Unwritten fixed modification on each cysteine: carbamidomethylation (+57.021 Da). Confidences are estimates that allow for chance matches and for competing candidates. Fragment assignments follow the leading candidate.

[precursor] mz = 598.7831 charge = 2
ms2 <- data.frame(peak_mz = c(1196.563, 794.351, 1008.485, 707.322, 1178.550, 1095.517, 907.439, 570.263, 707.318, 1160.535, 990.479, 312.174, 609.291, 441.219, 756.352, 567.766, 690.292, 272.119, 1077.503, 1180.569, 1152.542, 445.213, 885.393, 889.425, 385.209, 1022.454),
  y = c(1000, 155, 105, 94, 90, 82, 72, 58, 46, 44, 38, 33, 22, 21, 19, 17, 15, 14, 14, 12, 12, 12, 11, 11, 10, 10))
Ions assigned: y2 at 312.17; y3 at 441.22; y4 at 570.26; y5 at 707.32; y6 at 794.35; y7 at 907.44; y8 at 1008.49; y9 at 1095.52; b7 at 756.35; b8 at 885.39; b9 at 1022.45; y5-NH3 at 690.29; y7-H2O at 889.43; y7-H2O 2+ at 445.21; y8-H2O at 990.48; y9-H2O at 1077.50; b4-H2O at 385.21; prec at 1196.56
Best hit: TSTLSHEEHR
Conf.: secure
PTMs: none | Molecular formula: C48H77N17O19 | Precursor mass error: -5.4 ppm | Explained intensity: 87% | Cleavages seen: 9 of 9 | Protein's organism: Caulobacter vibrioides | Precursor neutral mass: 1195.552 Da

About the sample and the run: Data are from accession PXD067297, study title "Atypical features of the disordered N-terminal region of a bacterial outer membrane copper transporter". Species: Caulobacter vibrioides NA1000. The sample: strain: NA1000; medium: PYE. Protein cleavage by trypsin. The mass spectrometer used for acquisition was timsTOF Pro.